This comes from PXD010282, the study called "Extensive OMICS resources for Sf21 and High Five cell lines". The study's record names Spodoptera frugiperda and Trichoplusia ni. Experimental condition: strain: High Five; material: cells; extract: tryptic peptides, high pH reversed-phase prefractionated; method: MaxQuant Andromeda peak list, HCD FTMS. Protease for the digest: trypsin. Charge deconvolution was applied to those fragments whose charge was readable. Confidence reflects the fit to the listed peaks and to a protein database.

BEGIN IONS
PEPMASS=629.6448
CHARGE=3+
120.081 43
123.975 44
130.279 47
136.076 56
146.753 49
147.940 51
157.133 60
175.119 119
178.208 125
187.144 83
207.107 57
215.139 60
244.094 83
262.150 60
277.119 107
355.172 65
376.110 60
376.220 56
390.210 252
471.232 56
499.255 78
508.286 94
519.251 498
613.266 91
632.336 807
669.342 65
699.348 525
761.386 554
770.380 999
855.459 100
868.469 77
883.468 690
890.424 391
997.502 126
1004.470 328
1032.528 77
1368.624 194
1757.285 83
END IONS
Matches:
#1 AQDRLDALNEELEQSR, 99%
Monoisotopic mass: 1885.9130 Da
Error: -0.2 ppm
Matched intensity: 76%
Bond coverage: 11 of 15
Order not fixed by the main ion series: A1-R4, L5-D6
Ions assigned:
- y1 +R, 175.119
- y2 +S, 262.150
- y3 +Q, 390.210
- y4 +E, 519.251
- y5 +L, 632.336
- y6 +E, 761.386
- y7 +E, 890.424
- y8 +N, 1004.470
- b4, 471.232
- b6 +LD, 699.348
- b7 +A, 770.380
- b8 +L, 883.468
- b9 +N, 997.502
- b9 2+, 499.255
- int QD, 244.094